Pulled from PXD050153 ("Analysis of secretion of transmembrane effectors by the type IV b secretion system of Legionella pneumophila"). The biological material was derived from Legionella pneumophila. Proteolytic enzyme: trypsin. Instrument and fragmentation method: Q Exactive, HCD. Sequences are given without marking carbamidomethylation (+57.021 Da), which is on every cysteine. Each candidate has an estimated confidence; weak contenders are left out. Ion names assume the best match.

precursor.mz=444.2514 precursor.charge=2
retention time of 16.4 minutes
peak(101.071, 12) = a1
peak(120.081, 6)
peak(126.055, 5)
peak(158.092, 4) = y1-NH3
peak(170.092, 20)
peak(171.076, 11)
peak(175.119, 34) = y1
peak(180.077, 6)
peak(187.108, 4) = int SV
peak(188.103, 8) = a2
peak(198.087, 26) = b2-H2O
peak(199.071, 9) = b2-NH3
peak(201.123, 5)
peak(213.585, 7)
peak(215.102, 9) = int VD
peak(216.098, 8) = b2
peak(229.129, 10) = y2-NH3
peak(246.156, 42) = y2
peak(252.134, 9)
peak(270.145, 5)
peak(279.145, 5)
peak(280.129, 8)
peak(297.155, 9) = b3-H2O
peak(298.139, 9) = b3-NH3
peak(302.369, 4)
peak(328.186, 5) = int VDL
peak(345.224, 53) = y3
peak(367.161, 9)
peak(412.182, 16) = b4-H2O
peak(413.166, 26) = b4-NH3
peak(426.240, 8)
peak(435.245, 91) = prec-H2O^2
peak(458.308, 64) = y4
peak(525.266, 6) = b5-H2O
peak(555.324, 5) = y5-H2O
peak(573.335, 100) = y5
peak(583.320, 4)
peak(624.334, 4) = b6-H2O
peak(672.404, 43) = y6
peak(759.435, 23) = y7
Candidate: QSVDLVAR (99%)
Chemical formula: C37H66N12O13; Calculated monoisotopic mass: 886.4872 Da; Precursor mass error: +1.1 ppm; Bonds covered: 7 of 7; Precursor neutral mass: 886.488 Da; Residues whose order the peaks leave open: none